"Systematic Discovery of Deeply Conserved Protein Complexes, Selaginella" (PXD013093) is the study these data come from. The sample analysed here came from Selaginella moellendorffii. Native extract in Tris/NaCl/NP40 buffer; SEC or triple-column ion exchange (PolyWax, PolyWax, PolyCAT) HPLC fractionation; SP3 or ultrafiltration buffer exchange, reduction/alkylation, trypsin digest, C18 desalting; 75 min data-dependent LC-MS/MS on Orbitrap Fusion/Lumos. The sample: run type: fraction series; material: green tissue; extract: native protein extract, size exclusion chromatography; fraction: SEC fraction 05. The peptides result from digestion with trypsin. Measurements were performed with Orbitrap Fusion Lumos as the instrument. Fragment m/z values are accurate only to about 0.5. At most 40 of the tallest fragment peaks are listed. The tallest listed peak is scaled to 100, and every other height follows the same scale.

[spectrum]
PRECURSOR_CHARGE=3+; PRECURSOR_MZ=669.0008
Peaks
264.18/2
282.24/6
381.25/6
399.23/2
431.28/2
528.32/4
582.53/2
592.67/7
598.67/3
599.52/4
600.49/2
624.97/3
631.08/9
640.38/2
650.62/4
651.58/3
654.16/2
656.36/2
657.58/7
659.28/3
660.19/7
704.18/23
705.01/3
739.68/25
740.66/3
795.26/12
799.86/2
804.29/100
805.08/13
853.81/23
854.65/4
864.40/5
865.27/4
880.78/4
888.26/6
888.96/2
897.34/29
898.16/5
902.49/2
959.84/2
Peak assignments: 704.18 is y12²⁺ | 739.68 is y13²⁺ +A | 804.29 is y14²⁺ +E | 853.81 is y15²⁺ +V | 631.08 is y17³⁺ +PS | 528.32 is b5 | 795.26 is y14-H2O²⁺ | 888.26 is y16-H2O²⁺ | 282.24 is b3-H2O | 381.25 is b4-H2O | 897.34 is y16²⁺ or y7
Sequence: DPSVEAPLALDEQHQEVK
How sure: 90%
Mods: none
Elemental formula: C86H137N23O32
Precursor mass error: +0.3 ppm
Share of listed intensity explained: 70%
Bond coverage: 5 of 17
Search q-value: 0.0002